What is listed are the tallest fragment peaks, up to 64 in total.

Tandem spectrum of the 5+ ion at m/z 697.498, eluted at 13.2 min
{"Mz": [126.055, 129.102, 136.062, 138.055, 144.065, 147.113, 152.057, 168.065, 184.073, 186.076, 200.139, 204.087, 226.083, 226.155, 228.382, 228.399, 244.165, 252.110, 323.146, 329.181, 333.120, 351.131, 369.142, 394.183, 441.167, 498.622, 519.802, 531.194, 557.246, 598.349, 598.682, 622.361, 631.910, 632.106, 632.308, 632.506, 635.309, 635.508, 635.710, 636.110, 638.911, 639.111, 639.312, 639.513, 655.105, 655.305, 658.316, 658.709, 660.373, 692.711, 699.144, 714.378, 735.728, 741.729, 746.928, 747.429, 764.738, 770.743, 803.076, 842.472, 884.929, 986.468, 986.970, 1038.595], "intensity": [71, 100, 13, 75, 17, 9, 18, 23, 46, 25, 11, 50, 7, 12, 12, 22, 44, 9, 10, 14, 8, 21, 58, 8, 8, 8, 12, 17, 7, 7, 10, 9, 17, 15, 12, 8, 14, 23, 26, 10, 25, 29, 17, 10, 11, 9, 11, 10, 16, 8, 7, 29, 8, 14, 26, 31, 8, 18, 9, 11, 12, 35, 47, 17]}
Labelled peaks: 147.11 (y1 +K), 244.17 (y2 +P), 714.38 (y7), 842.47 (y8 +K), 1038.60 (y10 +PV), 519.80 (y10²⁺), 746.93 (y14²⁺), 598.35 (y17³⁺ +TAK), 200.14 (b2 +KA), 329.18 (b3 +E), 129.10 (y1-H2O), 226.16 (y2-H2O), 598.68 (y17³⁺ M+1), 747.43 (y14²⁺ M+1)
Call: KAES[Phospho]SDDS[Phospho]DS[Phospho]EDNATAKPTKQPVKPSNATPK, probability 15%; alternatively KAES[Phospho]S[Phospho]DDS[Phospho]DSEDNATAKPTKQPVKPSNATPK, probability 15%; alternatively KAES[Phospho]S[Phospho]DDSDS[Phospho]EDNATAKPTKQPVKPSNATPK, probability 15%; alternatively KAESS[Phospho]DDS[Phospho]DS[Phospho]EDNATAKPTKQPVKPSNATPK, probability 10%
Same sequence; the site is what is uncertain.
Neutral mass: 3482.454 Da

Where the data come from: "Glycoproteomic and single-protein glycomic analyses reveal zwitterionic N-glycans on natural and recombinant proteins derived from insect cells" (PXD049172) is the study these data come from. Species in the dataset: Spodoptera frugiperda and Trichoplusia ni. Conditions of this sample: strain: Sf9; material: whole cell lysate; medium: IPL-41 medium without additives; time: 4 days; extract: tryptic glycopeptides, IP-HILIC enriched; fraction: IP-HILIC fraction 37. Protease: trypsin. Note that the instrument was Orbitrap Exploris 480.